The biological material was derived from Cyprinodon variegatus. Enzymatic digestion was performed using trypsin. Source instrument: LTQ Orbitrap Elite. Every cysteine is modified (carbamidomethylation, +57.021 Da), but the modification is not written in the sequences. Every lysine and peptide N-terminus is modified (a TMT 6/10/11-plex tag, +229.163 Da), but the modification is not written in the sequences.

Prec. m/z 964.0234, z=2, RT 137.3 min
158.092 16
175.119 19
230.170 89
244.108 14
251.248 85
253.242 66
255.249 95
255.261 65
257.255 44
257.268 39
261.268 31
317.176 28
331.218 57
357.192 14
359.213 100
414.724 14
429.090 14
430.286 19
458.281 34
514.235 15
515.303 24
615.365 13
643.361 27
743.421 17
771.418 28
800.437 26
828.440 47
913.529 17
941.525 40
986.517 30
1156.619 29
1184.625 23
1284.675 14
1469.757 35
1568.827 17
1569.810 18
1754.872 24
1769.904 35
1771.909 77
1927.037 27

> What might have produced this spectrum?
EVGQQGLWGLVNNAGR
Certainty: 99%

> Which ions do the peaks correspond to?
y1: 175.12
y7: 743.42
y8: 800.44
y9: 986.52
y11: 1156.62
y12: 1284.68
y14: 1469.76
y15: 1568.83
b1: 359.21
b2: 458.28
b3: 515.30
b4: 643.36
b5: 771.42
b6: 828.44
b7: 941.53
b9: 1184.63
y1-NH3: 158.09
y5-NH3: 514.24
a1: 331.22
a2: 430.29
a4: 615.37
a7: 913.53
p: 1927.04
int WG: 244.11
int GLW: 357.19
intact tag: 230.17